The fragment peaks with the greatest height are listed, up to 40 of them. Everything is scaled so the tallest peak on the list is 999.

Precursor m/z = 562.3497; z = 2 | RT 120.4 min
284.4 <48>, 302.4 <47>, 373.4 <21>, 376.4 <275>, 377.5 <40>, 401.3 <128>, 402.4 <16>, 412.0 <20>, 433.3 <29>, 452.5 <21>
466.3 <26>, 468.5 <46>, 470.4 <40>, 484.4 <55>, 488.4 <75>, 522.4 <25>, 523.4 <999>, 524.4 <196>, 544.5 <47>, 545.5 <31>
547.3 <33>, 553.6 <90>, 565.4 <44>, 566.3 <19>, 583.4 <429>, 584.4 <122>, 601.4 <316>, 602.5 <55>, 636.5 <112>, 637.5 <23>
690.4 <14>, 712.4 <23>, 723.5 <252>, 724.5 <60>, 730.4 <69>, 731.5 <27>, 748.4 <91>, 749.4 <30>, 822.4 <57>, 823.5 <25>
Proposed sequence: STIVSIFK(+229.16)
Probability: 99%
Modifications: a TMT 6/10/11-plex tag on K8; Molecular formula: C50[13C]4H91N10[15N]O14; Share of listed intensity explained: 87%; Cleavages seen: 6 of 7; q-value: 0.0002; Taxon: Mus musculus
Identified fragments:
302.4	b(3)
376.4	y(1)
377.5	y(1) isotope
401.3	b(4)
402.4	b(4) isotope
412.0	y(5)++
468.5	y(6)++
470.4	b(5)-H2O
488.4	b(5)
523.4	y(2)
524.4	y(2) isotope
553.6	prec-H2O++
583.4	b(6)-H2O
584.4	b(6)-H2O isotope
601.4	b(6)
602.5	b(6) isotope
636.5	y(3)
637.5	y(3) isotope
723.5	y(4)
724.5	y(4) isotope
730.4	b(7)-H2O
731.5	b(7)-H2O isotope
748.4	b(7)
749.4	b(7) isotope

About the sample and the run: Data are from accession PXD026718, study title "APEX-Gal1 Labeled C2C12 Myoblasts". The material is from Mus musculus. Sample details: strain: C2C12; material: myoblast cells; treatment: APEX-galectin-1 proximity labeling; extract: streptavidin enrichment of biotinylated proteins. enzyme=trypsin. Acquisition details: instrument Orbitrap Fusion, fragmentation CID. The fragment scans are low resolution (about ±0.5 m/z).